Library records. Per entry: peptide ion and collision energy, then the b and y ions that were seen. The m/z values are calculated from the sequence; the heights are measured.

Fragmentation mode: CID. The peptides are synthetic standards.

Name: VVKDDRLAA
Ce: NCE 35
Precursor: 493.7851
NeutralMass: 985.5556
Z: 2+
data:
  199.144: 80  # b2+
  215.642: 40  # y4++
  327.239: 90  # b3+
  357.201: 30  # b6++
  394.717: 999  # y7++
  413.743: 40  # b7++
  430.277: 140  # y4+
  442.266: 80  # b4+
  444.251: 300  # y8++
  449.261: 240  # b8++
  545.304: 140  # y5+
  557.293: 50  # b5+
  660.331: 400  # y6+
  713.394: 20  # b6+
  788.426: 420  # y7+
  826.478: 10  # b7+
  887.495: 30  # y8+

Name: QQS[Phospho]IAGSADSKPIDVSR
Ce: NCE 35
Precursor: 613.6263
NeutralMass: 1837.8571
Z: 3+
data:
  257.124: 10  # b2+
  262.151: 10  # y2+
  343.695: 90  # y6++
  361.219: 130  # y3+
  407.743: 20  # y7++
  424.123: 20  # b3+
  451.259: 200  # y8++
  476.246: 60  # y4+
  508.772: 80  # y9++
  537.207: 20  # b4+
  544.291: 90  # y10++
  577.248: 20  # b11++
  587.807: 190  # y11++
  589.330: 40  # y5+
  616.318: 60  # y12++
  651.836: 999  # y13++
  682.316: 20  # b13++
  686.383: 549  # y6+
  708.378: 200  # y14++
  739.830: 20  # b14++
  789.364: 10  # b15++
  791.877: 170  # y15++
  814.478: 30  # y7+
  823.335: 10  # b8+
  832.880: 10  # b16++
  901.510: 30  # y8+
  938.362: 20  # b9+

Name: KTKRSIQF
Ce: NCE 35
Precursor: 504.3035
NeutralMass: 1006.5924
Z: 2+
data:
  166.086: 40  # y1+
  230.150: 30  # b2+
  294.145: 50  # y2+
  357.735: 40  # b6++
  358.245: 30  # b3+
  389.732: 30  # y6++
  407.229: 20  # y3+
  421.764: 999  # b7++
  440.256: 250  # y7++
  494.261: 40  # y4+
  514.346: 30  # b4+
  601.378: 20  # b5+
  650.362: 50  # y5+
  714.462: 240  # b6+
  778.457: 160  # y6+
  842.521: 60  # b7+
  879.505: 300  # y7+

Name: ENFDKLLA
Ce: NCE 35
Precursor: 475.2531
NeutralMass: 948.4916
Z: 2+
data:
  203.139: 130  # y2+
  244.093: 20  # b2+
  316.223: 30  # y3+
  353.710: 30  # y6++
  374.187: 180  # b6++
  410.732: 20  # y7++
  430.729: 999  # b7++
  444.318: 140  # y4+
  559.345: 50  # y5+
  634.283: 20  # b5+
  706.413: 80  # y6+
  747.367: 240  # b6+
  860.451: 60  # b7+

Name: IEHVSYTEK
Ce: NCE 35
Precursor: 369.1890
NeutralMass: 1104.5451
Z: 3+
data:
  147.113: 50  # y1+
  240.134: 30  # b4++
  243.134: 20  # b2+
  270.637: 40  # y4++
  276.155: 20  # y2+
  283.650: 130  # b5++
  314.153: 40  # y5++
  377.203: 130  # y3+
  380.193: 170  # b3+
  415.706: 10  # b7++
  432.217: 90  # y7++
  479.261: 130  # b4+
  480.227: 40  # b8++
  496.738: 999  # y8++
  540.266: 210  # y4+
  566.293: 30  # b5+
  627.298: 160  # y5+
  726.367: 60  # y6+
  729.357: 10  # b6+